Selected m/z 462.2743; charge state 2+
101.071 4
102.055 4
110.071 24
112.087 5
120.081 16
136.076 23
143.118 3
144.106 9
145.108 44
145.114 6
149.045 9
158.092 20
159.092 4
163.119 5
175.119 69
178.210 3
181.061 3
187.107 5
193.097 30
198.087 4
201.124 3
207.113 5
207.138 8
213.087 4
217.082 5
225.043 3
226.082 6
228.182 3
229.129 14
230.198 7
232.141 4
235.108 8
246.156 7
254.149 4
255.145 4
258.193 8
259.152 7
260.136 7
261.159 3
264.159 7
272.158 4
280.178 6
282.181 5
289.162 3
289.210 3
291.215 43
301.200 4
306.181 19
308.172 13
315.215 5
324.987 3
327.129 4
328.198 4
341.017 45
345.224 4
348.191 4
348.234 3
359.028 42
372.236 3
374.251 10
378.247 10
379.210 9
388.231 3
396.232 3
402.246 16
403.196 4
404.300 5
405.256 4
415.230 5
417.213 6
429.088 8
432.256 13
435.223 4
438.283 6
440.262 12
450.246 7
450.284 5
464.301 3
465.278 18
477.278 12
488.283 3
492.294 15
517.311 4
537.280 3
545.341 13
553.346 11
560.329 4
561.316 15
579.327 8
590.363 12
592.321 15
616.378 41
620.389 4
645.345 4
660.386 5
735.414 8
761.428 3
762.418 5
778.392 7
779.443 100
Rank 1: (itraq4)-YAISVAR (near certain)
Chemical formula: C39[13C]3H70N11[15N]O11
Calculated mass: 922.5358 Da
Bond coverage: 6 of 6
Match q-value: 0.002
Neutral mass: 922.534 Da
Residues the ladder does not order: none
Ions assigned:
* 175.119 = y1+
* 145.108 = tag ion
* 616.378 = y6+
* 136.076 = imm. Y
* 158.092 = y1-NH3+
* 561.316 = b4-H2O+
* 492.294 = b3+
* 229.129 = y2-NH3+
* 308.172 = b1+
* 432.256 = y4+
* 545.341 = y5+
* 379.210 = b2+
* 579.327 = b4+
* 246.156 = y2+
* 280.178 = a1+
* 112.087 = imm. R-NH3
* 415.230 = y4-NH3+
* 660.386 = b5-H2O+
* 345.224 = y3+
* 328.198 = y3-NH3+
* 254.149 = int AIS-H2O
* 272.158 = int AIS
* 464.301 = a3+

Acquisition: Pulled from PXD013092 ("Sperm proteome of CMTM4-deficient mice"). Sample from Mus musculus. Sample details: material: sperm; itraq mix: Cmtm4 knockout and wild type. enzyme=trypsin. Instrument | Q Exactive.